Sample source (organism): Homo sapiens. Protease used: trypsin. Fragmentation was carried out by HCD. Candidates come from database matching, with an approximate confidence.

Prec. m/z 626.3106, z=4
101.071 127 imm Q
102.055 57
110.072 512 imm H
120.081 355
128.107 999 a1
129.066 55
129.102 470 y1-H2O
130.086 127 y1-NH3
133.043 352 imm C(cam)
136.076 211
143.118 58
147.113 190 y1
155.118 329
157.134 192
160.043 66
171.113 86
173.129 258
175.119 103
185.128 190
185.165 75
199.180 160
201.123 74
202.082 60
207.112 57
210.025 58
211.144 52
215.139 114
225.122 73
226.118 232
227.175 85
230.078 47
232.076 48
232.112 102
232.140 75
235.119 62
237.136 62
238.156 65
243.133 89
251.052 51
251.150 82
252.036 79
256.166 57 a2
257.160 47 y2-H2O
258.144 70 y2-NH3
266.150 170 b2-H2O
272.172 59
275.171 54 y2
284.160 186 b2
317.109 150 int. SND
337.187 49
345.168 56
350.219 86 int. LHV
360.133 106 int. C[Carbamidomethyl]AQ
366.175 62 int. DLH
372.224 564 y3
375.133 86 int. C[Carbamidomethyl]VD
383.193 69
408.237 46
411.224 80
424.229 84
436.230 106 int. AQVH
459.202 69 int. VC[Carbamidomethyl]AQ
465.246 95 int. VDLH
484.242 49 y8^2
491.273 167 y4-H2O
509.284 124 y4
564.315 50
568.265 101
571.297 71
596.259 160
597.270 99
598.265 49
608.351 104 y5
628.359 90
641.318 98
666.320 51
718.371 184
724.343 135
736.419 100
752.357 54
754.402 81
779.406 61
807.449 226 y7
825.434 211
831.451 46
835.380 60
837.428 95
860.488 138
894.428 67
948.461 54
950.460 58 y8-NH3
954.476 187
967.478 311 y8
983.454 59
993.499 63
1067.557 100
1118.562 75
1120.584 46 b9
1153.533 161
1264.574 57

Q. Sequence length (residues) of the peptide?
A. Number of residues: 21.

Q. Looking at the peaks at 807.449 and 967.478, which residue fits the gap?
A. The gap equals 160.029 and corresponds to cysteine (C) with carbamidomethylation, which has a residue mass of 160.031.

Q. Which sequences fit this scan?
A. [Acetyl]-LQC[Carbamidomethyl]VDLHVISNDVC[Carbamidomethyl]AQVHPQK
Match confidence: 99%
Other possibilities: n/a